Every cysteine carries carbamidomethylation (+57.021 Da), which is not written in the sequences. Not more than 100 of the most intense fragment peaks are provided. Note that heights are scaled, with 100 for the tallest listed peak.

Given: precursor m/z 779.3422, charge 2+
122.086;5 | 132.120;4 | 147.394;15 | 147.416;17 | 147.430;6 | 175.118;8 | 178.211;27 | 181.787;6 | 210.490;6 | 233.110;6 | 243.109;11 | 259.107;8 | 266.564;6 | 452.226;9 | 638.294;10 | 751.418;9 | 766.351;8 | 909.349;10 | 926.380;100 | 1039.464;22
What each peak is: 175.12 y1 | 452.23 y3 | 638.29 y5 | 766.35 y6 | 926.38 y7 | 1039.46 y8 | 909.35 y7-NH3 | 259.11 b2-H2O | 243.11 int NQ
Sequences that fit:
- EFNQICQADNYR (0.99)
Mods: only the fixed ones | Molecular formula: C65H96N20O23S | Calculated monoisotopic mass: 1556.6678 Da | Explained intensity: 63% | Bond coverage: 6 of 11 | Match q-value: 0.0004 | Neutral mass: 1556.670 Da

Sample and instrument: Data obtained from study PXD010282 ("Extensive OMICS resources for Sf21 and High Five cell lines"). The study covers Spodoptera frugiperda and Trichoplusia ni. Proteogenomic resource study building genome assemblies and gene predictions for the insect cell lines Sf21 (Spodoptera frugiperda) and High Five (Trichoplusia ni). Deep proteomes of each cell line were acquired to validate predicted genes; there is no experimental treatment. Sample conditions: strain: High Five; material: cells; extract: tryptic peptides, high pH reversed-phase prefractionated; method: MaxQuant Andromeda peak list, HCD FTMS. The proteins were cleaved with trypsin. Fragments with a clear isotope pattern were recalculated as singly charged ions.